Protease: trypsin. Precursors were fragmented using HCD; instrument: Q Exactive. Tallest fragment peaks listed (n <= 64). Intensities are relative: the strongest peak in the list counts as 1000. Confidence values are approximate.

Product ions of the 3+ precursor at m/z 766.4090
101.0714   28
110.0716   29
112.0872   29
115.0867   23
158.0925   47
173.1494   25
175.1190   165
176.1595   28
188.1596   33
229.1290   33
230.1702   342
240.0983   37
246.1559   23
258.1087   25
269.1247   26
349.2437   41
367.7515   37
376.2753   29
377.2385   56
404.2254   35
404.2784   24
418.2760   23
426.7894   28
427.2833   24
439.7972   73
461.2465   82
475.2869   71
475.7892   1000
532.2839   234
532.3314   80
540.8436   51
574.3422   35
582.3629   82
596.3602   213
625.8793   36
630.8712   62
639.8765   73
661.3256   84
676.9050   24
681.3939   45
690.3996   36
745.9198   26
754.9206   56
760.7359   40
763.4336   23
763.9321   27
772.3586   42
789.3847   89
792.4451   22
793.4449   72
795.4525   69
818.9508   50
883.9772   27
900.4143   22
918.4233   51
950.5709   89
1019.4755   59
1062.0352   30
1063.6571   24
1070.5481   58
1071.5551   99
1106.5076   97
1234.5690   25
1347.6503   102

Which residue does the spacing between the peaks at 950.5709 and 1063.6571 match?
The match is leucine or isoleucine (L/I): gap 113.0862, residue mass 113.0841.

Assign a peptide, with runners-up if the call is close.
[TMT6plex]-FK[TMT6plex]TDLQSTEQEAGGTAR
Posterior probability: 99%

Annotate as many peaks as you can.
101.0714 imm(Q), 112.0872 imm(R-NH3), 158.0925 y1-NH3+, 175.1190 y1+, 229.1290 y2-NH3+, 230.1702 cleaved tag, 240.0983 internal EQ-H2O, 246.1559 y2+, 258.1087 internal EQ, 349.2437 a1+, 367.7515 b2++, 377.2385 b1+, 404.2254 y4+, 418.2760 b3++, 461.2465 y5+, 475.7892 b4++, 532.2839 y6+, 532.3314 b5++, 574.3422 internal K[TMT6plex]TD, 596.3602 b6++, 630.8712 b7-H2O++, 639.8765 b7++, 661.3256 y7+, 681.3939 b8-H2O++, 690.3996 b8++, 745.9198 b9-H2O++, 754.9206 b9++, 760.7359 parent-NH3+++, 772.3586 y8-NH3+, 789.3847 y8+, 818.9508 b10++, 900.4143 y9-H2O+, 918.4233 y9+, 950.5709 b4+, 1019.4755 y10+, 1063.6571 b5+, 1106.5076 y11+, 1234.5690 y12+, 1347.6503 y13+

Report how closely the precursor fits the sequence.
Compared with the calculated m/z (766.4094), the error amounts to -0.6 ppm.

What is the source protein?
Obscurin (Obscn, A2AAJ9), residues 5015 to 5031.

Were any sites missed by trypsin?
Yes; the enzyme missed 1, after K2.

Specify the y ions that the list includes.
y1, y2, y4, y5, y6, y7, y8, y9, y10, y11, y12 and y13.